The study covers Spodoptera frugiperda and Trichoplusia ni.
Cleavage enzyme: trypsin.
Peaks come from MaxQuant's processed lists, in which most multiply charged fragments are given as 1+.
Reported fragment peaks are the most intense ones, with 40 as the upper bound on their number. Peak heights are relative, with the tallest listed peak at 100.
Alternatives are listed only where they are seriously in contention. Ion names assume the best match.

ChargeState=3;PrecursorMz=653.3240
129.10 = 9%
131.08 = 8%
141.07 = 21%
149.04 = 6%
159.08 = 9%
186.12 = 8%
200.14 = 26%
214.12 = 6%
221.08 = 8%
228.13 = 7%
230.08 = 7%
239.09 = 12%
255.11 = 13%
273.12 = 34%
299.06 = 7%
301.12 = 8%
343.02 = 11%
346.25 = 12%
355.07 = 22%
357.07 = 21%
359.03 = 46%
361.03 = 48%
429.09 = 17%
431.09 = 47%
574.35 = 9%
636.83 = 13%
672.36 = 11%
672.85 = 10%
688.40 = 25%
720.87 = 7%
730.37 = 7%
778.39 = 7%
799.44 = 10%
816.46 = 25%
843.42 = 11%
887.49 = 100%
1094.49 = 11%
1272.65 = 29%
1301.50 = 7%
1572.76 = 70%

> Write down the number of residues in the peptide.
It contains 19 residues.

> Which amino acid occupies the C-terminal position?
It is lysine (K).

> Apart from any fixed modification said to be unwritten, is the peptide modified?
None.

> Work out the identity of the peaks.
[(346.25, "y3"), (574.35, "y5"), (688.40, "y6"), (816.46, "y7"), (887.49, "y8"), (1272.65, "y12"), (636.83, "y12++"), (672.36, "y13++"), (1572.76, "y15"), (843.42, "y16++"), (159.08, "b2"), (273.12, "b3"), (129.10, "y1-H2O"), (799.44, "y7-NH3"), (141.07, "b2-H2O"), (255.11, "b3-H2O"), (131.08, "a2"), (186.12, "internal NV-CO"), (200.14, "internal AK"), (214.12, "internal NV"), (228.13, "internal NL"), (230.08, "internal ND"), (301.12, "internal NDA")]

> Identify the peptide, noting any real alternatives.
GTNLNDAGDNVAQNEVAKK (0.99)